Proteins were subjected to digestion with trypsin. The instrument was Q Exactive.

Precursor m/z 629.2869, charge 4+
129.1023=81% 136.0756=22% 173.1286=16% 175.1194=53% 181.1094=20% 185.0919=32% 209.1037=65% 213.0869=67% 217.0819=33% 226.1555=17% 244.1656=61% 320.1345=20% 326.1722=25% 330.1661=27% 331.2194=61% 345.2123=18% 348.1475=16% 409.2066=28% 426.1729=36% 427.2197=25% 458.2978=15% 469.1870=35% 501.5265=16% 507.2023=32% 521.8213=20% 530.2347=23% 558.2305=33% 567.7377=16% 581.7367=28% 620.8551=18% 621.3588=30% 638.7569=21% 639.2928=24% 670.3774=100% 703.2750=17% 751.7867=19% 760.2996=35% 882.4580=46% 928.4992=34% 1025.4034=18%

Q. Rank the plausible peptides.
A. HAEGYHNSEHNENIPDPDLTPK
Confidence: confident, 99%
Other candidates: n/a

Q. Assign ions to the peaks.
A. 129.1023: y1-18; 136.0756: Y immonium; 181.1094: a2; 185.0919: internal-PD-28; 209.1037: b2; 213.0869: internal-PD; 217.0819: internal-SE; 226.1555: y2-18; 244.1656: y2; 320.1345: b3-18; 326.1722: internal-IPD; 330.1661: internal-DLT; 345.2123: y3; 348.1475: b6(2+); 426.1729: b11(3+); 427.2197: internal-PDLT; 458.2978: y4; 469.1870: b12(3+); 507.2023: b13(3+); 530.2347: a5; 558.2305: b5; 581.7367: b10(2+); 638.7569: b11(2+); 639.2928: internal-PDPDLT; 670.3774: y6; 703.2750: b12(2+); 751.7867: b13-17(2+); 760.2996: b13(2+); 882.4580: y8; 1025.4034: b9

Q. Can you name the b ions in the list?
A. b2, b5, b6, b9, b10, b11, b12 and b13.